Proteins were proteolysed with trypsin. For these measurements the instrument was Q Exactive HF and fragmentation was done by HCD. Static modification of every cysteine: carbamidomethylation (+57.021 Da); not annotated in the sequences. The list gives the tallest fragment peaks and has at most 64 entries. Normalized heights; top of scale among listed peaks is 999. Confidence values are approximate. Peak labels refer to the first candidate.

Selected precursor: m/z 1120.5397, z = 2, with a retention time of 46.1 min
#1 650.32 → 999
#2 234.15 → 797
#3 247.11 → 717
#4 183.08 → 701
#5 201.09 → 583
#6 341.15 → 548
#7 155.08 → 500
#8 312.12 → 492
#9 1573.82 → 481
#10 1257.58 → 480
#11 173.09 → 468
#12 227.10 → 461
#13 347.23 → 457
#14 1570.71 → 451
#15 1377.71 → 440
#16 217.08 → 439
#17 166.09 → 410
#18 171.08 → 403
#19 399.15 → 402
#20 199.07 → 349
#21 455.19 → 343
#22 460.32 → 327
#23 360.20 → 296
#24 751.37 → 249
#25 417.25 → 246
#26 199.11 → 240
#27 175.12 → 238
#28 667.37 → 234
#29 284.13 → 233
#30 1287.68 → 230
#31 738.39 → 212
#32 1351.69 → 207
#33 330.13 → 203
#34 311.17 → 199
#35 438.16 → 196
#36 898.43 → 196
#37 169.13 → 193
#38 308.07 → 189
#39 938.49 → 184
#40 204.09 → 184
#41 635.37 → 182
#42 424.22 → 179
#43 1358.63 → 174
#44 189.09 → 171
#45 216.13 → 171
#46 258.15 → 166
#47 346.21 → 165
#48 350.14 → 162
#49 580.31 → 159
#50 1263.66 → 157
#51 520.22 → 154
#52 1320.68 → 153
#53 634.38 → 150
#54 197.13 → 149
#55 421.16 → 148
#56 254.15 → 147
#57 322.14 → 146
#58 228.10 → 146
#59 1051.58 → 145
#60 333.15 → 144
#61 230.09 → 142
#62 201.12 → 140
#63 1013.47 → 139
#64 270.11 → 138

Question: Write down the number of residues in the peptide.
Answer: 21 residues.

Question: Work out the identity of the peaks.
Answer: y3 +AQK = 346.21, y4 +A = 417.25, y5 +Y = 580.31, y7 +AS = 738.39, y9 +SL = 938.49, y10 +L = 1051.58, y12 +PD = 1263.66, y13 +G = 1320.68, y14 +G = 1377.71, y16 +PV = 1573.82, b2 +VM[+15.9949] = 247.11, b3 +I = 360.20, b4 +C = 520.22, y2-NH3 = 258.15, y6-NH3 = 650.32, internal PVG = 254.15, internal GPD = 270.11, internal PVGG = 311.17, internal ASY = 322.14, internal M[+15.9949]IC = 421.16

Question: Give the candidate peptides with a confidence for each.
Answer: VM[+15.9949]ICM[+15.9949]PVGGPDLSLASYAAQK (confidence 99%)
Looks chimeric with: DTPENNPDTPFDFTPENYK, 2+, precursor 1121.00. Ions: b2 = 217.08, y3 = 424.22, y7 = 898.43, y8 = 1013.47, y10 = 1257.58, y11 = 1358.63, y13 = 1570.71